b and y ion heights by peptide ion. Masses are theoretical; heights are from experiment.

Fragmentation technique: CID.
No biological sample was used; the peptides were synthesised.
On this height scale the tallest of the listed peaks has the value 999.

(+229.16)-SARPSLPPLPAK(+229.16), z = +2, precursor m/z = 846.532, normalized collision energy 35
• 544.366,999 = y3
• 1148.724,829 = y9
• 851.555,380 = y6
• 376.276,230 = y1
• 1316.789,140 = b11
• 754.502,100 = y5
• 657.450,80 = y4
• 658.898,70 = b11(2+)
• 728.425,60 = b5
• 574.853,50 = b9(2+)
• 623.379,50 = b10(2+)
• 652.916,50 = y10(2+)
• 688.435,50 = y11(2+)
• 964.639,50 = y7
• 388.239,30 = b2
• 447.313,30 = y2
• 518.311,30 = b8(2+)
• 526.339,30 = y8(2+)
• 938.562,30 = b7
• 317.202,20 = b1
• 426.281,20 = y6(2+)
• 841.509,20 = b6
• 1035.615,20 = b8
• 1304.825,20 = y10
• 469.785,10 = b7(2+)
• 1051.671,10 = y8

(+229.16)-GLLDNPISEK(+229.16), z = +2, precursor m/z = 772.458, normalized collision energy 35
• 628.387,999 = b4
• 916.530,849 = y6
• 802.487,350 = y5
• 742.430,300 = b5
• 592.350,200 = y3
• 376.276,170 = y1
• 1031.557,160 = y7
• 629.366,130 = y9(2+)
• 400.276,120 = b2
• 952.567,120 = b7
• 1144.641,110 = y8
• 1168.641,110 = b9
• 513.360,100 = b3
• 505.318,70 = y2
• 287.192,50 = b1
• 705.434,50 = y4
• 1039.599,50 = b8
• 839.482,40 = b6
• 1257.725,30 = y9

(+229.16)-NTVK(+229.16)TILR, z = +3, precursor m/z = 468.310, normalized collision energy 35
• 558.363,999 = b6(2+)
• 614.905,949 = b7(2+)
• 502.335,470 = y4
• 544.329,290 = b3
• 175.119,230 = y1
• 451.297,220 = b4(2+)
• 479.834,110 = y6(2+)
• 530.358,110 = y7(2+)
• 445.261,60 = b2
• 344.213,40 = b1
• 430.300,40 = y5(2+)
• 288.203,20 = y2
• 401.287,10 = y3

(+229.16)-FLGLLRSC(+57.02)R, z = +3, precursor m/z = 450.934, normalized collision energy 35
• 547.344,999 = b3
• 660.428,825 = b4
• 422.182,608 = y3
• 588.842,391 = b8(2+)
• 465.310,261 = b6(2+)
• 487.782,261 = y8(2+)
• 377.239,232 = b1
• 431.240,188 = y7(2+)
• 490.323,145 = b2
• 175.119,130 = y1
• 508.826,101 = b7(2+)
• 773.512,87 = b5
• 335.150,72 = y2
• 346.187,58 = y5(2+)
• 289.645,43 = y4(2+)
• 402.729,29 = y6(2+)
• 861.472,29 = y7
• 578.283,14 = y4

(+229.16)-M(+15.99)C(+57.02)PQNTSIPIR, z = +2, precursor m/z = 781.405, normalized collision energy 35
• 1025.574,999 = y9
• 1177.554,634 = b8
• 385.256,571 = y3
• 1185.604,539 = y10
• 585.372,222 = y5
• 537.236,206 = b2
• 686.420,206 = y6
• 762.348,190 = b4
• 377.206,174 = b1
• 1387.691,159 = b10
• 498.340,143 = y4
• 1064.470,127 = b7
• 593.306,111 = y10(2+)
• 800.462,95 = y7
• 977.438,95 = b6
• 876.391,79 = b5
• 928.521,63 = y8
• 513.291,32 = y9(2+)
• 634.289,32 = b3

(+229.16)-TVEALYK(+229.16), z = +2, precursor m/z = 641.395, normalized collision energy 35
• 723.460,999 = y4
• 559.329,899 = b3
• 539.339,819 = y2
• 852.503,739 = y5
• 743.450,689 = b5
• 951.571,599 = y6
• 376.276,519 = y1
• 630.366,509 = b4
• 331.218,400 = b1
• 652.423,390 = y3
• 906.513,380 = b6
• 430.286,360 = b2

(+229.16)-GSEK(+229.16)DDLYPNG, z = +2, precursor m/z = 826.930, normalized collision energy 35
• 683.838,999 = y10(2+)
• 545.793,639 = b6(2+)
• 789.414,280 = b10(2+)
• 602.335,260 = b7(2+)
• 488.279,210 = b5(2+)
• 1366.725,170 = b8
• 287.135,80 = y3
• 732.393,80 = b9(2+)
• 1090.578,70 = b6
• 975.551,60 = b5
• 1203.662,60 = b7
• 503.266,30 = b3
• 450.198,20 = y4
• 793.336,20 = y7
• 1150.594,20 = y8
• 860.524,10 = b4

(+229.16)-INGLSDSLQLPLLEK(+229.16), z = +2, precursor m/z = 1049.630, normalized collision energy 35
• 828.539,999 = y5
• 829.462,959 = b6
• 1270.720,799 = b10
• 1269.798,509 = y9
• 1157.636,470 = b9
• 941.623,270 = y6
• 376.276,180 = y1
• 916.494,150 = b7
• 505.318,140 = y2
• 627.403,140 = b4
• 1029.578,140 = b8
• 618.402,130 = y3
• 1471.857,120 = y11
• 1069.682,90 = y7
• 514.319,80 = b3
• 457.297,70 = b2
• 714.435,70 = b5
• 1182.766,70 = y8
• 1384.825,70 = y10
• 1480.857,70 = b12
• 1756.005,70 = y14
• 1593.941,60 = b13
• 1722.984,60 = b14
• 731.486,50 = y4
• 1641.962,50 = y13
• 343.254,40 = b1
• 878.506,30 = y14(2+)
• 1367.773,30 = b11
• 1584.941,20 = y12

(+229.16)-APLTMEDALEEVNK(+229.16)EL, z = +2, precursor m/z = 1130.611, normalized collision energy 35
• 1065.064,999 = b15(2+)
• 987.502,862 = b7
• 1273.720,715 = y9
• 1089.599,484 = y7
• 1000.542,473 = b14(2+)
• 1960.015,379 = y15
• 960.556,326 = y6
• 732.445,273 = y4
• 831.514,263 = y5
• 1388.747,263 = y10
• 1202.683,221 = y8
• 1058.539,200 = b8
• 872.475,189 = b6
• 1300.666,189 = b10
• 1517.790,189 = y11
• 1429.708,179 = b11
• 1171.623,168 = b9
• 612.392,126 = b4
• 1528.777,126 = b12
• 1648.830,126 = y12
• 980.511,116 = y15(2+)
• 1749.878,95 = y13
• 511.344,84 = b3
• 618.402,84 = y3
• 743.432,84 = b5
• 1642.820,53 = b13
• 1862.962,32 = y14
• 759.398,21 = y11(2+)
• 824.919,21 = y12(2+)
• 875.443,21 = y13(2+)
• 931.985,21 = y14(2+)
• 398.260,11 = b2
• 694.877,11 = y10(2+)

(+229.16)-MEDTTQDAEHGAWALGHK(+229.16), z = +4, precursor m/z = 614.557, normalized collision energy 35
• 603.341,999 = y9(2+)
• 886.891,948 = b14(2+)
• 570.356,911 = y3
• 376.276,797 = y1
• 605.280,708 = b3
• 760.894,658 = y12(2+)
• 971.944,557 = b16(2+)
• 534.811,519 = y8(2+)
• 402.563,506 = y9(3+)
• 703.381,506 = y11(2+)
• 758.333,493 = b12(2+)
• 706.328,480 = b4
• 694.304,430 = b10(2+)
• 445.577,417 = y10(3+)
• 507.598,417 = y12(3+)
• 513.335,417 = y2
• 807.376,417 = b5
• 851.372,405 = b13(2+)
• 469.256,392 = y11(3+)
• 583.967,341 = y14(3+)
• 285.682,316 = y3(2+)
• 943.433,278 = b15(2+)
• 257.171,266 = y2(2+)
• 377.742,228 = y5(2+)
• 667.862,228 = y10(2+)
• 683.440,215 = y4
• 1050.461,215 = b7
• 506.301,202 = y7(2+)
• 550.285,190 = y13(3+)
• 754.477,190 = y5
• 490.253,164 = b2
• 655.992,152 = y16(3+)
• 722.814,152 = b11(2+)
• 342.224,139 = y4(2+)
• 1250.541,139 = b9
• 470.782,126 = y6(2+)
• 935.434,126 = b6
• 824.923,101 = y13(2+)
• 361.211,89 = b1
• 940.557,76 = y6
• 875.447,63 = y14(2+)
• 1121.498,63 = b8
• 699.006,51 = y17(3+)
• 1068.615,51 = y8
• 337.869,38 = y7(3+)
• 617.650,38 = y15(3+)
• 314.190,25 = y6(3+)
• 228.485,13 = y4(3+)
• 356.877,13 = y8(3+)
• 925.971,13 = y15(2+)
• 983.484,13 = y16(2+)
• 1011.594,13 = y7

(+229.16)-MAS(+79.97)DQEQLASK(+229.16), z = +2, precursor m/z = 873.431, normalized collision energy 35
• 842.332,999 = b5
• 1032.589,849 = y7
• 1147.616,549 = y8
• 775.488,500 = y5
• 714.273,460 = b4
• 376.276,400 = y1
• 463.308,360 = y2
• 534.345,310 = y3
• 647.429,250 = y4
• 388.247,240 = y5(2+)
• 432.248,230 = b2
• 361.211,210 = b1
• 1283.554,200 = b9
• 904.530,190 = y6
• 971.374,170 = b6
• 1212.517,150 = b8
• 1099.433,120 = b7
• 1314.614,110 = y9
• 693.329,70 = y10(2+)
• 1370.586,60 = b10
• 657.811,40 = y9(2+)
• 1385.651,40 = y10
• 516.798,20 = y7(2+)
• 599.246,20 = b3